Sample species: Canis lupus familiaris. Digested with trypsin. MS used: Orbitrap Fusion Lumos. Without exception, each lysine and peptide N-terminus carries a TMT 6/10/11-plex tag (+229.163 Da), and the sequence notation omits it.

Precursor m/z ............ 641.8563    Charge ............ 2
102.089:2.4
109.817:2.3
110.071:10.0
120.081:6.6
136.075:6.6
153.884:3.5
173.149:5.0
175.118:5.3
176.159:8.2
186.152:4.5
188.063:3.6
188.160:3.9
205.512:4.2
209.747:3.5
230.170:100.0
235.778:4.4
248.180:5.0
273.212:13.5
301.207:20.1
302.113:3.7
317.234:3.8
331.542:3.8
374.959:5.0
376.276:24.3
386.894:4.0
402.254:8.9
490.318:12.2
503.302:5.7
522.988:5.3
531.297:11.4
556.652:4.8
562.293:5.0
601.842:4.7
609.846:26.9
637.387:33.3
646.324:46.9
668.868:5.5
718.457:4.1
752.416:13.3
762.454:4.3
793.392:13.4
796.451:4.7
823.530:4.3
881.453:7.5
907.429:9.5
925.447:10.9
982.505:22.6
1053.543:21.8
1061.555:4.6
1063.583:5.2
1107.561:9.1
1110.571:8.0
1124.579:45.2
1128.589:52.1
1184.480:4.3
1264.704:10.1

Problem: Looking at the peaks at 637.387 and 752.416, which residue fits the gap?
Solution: Gap of 115.029 observed, consistent with residue mass 115.027 for aspartate (D).

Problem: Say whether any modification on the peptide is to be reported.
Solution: No, there is none to report.

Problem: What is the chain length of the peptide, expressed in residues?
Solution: Residue count: 7.

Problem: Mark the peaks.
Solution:
y1	376.276
y2	490.318
y3	637.387
y4	752.416
y5	881.453
y6	982.505
b1	301.207
b2	402.254
b3	531.297
b4	646.324
b5	793.392
b6	907.429
a1	273.212
a3	503.302
immonium F	120.081
cleaved tag	230.170

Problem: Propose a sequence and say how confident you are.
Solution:
#1 ATEDFNK: secure